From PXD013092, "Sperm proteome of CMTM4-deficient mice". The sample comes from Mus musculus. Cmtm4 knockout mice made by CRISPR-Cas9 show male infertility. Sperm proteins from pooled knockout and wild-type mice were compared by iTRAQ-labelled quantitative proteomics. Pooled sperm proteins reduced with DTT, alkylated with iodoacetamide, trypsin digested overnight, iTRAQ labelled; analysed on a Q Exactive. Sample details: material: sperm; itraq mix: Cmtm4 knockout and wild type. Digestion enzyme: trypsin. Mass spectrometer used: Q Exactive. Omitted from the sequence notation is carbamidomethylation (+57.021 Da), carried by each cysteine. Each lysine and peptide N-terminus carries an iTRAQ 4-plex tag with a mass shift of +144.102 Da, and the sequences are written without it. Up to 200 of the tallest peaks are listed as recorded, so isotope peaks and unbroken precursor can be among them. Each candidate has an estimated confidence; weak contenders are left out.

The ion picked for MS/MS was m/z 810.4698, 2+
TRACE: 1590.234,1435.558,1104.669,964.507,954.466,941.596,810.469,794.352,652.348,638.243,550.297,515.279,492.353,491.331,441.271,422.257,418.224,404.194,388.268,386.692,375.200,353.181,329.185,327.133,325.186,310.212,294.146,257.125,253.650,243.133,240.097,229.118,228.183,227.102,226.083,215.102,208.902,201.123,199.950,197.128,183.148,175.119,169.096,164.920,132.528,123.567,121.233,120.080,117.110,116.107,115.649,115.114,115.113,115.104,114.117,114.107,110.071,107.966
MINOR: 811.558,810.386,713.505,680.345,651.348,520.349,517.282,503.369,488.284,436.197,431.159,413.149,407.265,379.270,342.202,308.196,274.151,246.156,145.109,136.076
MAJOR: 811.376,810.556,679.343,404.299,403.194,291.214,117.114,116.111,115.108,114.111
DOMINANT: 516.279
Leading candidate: EELYMPPLVIK
Confidence in the match: 99%
Other candidates: none in contention
Modified residues: only the fixed ones; Elemental formula: C71[13C]6H126N14[15N]2O19S; Monoisotopic mass: 1618.9248 Da; Precursor mass error: +0.2 ppm; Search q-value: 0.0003; From protein: Myoferlin (Myof, Q69ZN7); Species: Mus musculus; Measured neutral mass: 1618.925 Da; Order not fixed by the main ion series: M5-P6, P7-L8
Annotated peaks: 291.214 (y(1)), 404.299 (y(2)), 503.369 (y(3)), 713.505 (y(5)), 941.596 (y(7)), 1104.669 (y(8)), 274.151 (b(1)), 403.194 (b(2)), 516.279 (b(3)), 679.343 (b(4)), 246.156 (a(1)), 375.200 (a(2)), 488.284 (a(3)), 651.348 (a(4)), 810.469 (parent++), 243.133 (int. EL), 308.196 (int. PPL), 310.212 (int. PLV), 407.265 (int. PPLV), 520.349 (int. PPLVI), 136.076 (immonium Y), 145.109 (intact tag), 114.107 (reporter ion), 114.111 (reporter ion), 114.117 (reporter ion), 115.104 (reporter ion), 115.108 (reporter ion), 115.113 (reporter ion), 115.114 (reporter ion), 116.107 (reporter ion), 116.111 (reporter ion), 117.110 (reporter ion), 117.114 (reporter ion), 404.194 (b(2) isotope), 517.282 (b(3) isotope), 652.348 (a(4) isotope), 680.345 (b(4) isotope)